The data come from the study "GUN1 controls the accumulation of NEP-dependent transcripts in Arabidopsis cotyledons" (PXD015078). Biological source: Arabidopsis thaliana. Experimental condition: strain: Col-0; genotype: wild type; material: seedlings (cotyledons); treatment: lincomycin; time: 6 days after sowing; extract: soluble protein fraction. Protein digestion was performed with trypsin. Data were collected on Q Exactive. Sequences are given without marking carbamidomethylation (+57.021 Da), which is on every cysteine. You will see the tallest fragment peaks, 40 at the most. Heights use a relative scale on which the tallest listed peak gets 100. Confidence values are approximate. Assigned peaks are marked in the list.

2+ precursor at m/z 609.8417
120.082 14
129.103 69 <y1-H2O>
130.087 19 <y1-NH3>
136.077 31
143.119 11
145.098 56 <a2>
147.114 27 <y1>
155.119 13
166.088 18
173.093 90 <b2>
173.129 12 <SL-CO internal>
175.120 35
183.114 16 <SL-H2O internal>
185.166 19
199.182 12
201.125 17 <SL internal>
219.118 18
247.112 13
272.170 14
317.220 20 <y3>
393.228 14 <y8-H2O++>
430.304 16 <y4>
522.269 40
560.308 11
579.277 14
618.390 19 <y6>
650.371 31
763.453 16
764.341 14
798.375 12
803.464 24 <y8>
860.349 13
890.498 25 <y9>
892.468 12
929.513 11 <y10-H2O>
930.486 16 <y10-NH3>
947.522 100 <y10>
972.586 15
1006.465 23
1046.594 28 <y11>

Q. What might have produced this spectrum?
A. TAVGSGQTSLGIK
Confidence: 99%

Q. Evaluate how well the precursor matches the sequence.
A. m/z calculated: 609.8381. Resulting error: +6.0 ppm.